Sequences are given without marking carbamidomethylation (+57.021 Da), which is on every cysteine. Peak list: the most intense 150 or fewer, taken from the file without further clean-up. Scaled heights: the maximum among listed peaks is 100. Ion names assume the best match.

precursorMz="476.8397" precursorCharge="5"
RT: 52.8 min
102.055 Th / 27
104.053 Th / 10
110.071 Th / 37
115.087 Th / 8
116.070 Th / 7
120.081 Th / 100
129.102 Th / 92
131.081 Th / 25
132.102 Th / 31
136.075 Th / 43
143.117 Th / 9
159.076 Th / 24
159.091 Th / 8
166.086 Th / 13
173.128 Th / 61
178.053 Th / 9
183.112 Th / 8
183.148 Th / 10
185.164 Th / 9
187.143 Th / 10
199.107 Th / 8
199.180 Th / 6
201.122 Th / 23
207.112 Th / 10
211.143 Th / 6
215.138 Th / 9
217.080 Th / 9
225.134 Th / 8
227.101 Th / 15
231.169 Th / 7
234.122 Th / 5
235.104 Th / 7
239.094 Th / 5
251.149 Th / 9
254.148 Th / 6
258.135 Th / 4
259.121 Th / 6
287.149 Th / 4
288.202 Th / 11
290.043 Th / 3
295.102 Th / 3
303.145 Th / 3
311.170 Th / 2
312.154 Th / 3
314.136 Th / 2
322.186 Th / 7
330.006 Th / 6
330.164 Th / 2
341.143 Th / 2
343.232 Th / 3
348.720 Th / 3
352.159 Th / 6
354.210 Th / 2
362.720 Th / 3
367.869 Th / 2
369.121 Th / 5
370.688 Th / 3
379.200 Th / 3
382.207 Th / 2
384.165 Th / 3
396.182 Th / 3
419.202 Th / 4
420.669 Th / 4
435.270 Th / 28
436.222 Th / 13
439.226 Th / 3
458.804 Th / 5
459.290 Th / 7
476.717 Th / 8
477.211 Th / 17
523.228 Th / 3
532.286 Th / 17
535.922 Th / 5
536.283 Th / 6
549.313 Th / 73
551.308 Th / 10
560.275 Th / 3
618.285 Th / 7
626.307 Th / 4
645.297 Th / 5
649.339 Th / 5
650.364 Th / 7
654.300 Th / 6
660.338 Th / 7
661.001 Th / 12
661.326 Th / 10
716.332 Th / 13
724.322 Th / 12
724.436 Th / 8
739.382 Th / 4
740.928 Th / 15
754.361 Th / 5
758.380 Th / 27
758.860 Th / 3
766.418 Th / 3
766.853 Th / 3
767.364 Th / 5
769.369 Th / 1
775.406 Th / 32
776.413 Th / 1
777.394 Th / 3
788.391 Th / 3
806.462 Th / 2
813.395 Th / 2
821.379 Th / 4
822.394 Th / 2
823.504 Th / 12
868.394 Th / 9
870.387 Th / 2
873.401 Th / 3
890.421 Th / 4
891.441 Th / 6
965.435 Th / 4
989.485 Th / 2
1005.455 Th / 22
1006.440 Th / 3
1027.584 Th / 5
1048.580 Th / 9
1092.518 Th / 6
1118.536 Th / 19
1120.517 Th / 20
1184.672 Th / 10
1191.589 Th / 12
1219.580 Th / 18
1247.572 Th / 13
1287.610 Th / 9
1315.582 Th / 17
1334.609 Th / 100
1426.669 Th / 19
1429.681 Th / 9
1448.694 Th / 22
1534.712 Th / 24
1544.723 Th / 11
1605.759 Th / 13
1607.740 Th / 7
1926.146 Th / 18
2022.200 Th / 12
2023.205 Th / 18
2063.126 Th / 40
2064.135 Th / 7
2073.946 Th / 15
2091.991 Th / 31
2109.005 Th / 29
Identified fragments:
imm F: 120.08
y4: 549.31
imm H: 110.07
y6: 775.41
y1: 132.10
y17-NH3: 2091.99
y17: 2109.01
y3: 435.27
imm E: 102.06
y6-NH3: 758.38
a2: 131.08
b2: 159.08
y4-NH3: 532.29
b14: 1605.76
y2: 288.20
y5-NH3: 661.33
y5-H2O: 660.34
internal HVD: 352.16
b3-H2O: 254.15
b14(3+): 535.92
y7: 890.42
internal VDP: 312.15
y7-NH3: 873.40
y6-H2O(2+): 379.20
internal LSE: 330.16
y13-NH3(2+): 813.40
internal PEN: 341.14
y6 iso1: 776.41
Candidates, best first:
- ASLSELHCDKLHVDPENFRL, 90%
Elemental formula: C103H162N30O33S | Theoretical neutral mass: 2379.1641 Da | Error: -0.8 ppm | Bonds covered: 8 of 19 | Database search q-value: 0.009 | Neutral mass: 2379.162 Da

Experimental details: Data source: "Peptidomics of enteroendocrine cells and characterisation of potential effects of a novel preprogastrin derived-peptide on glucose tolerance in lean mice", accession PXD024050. Sample organism: Mus musculus. FACS-sorted cells or tissue homogenised in 6 M guanidine HCl, 80% acetonitrile precipitation, HLB µElution SPE, reduction and alkylation; nano-flow LC-MS/MS on Q Exactive Plus, data-dependent acquisition, PEAKS identification. These are peptides measured without any protease digest.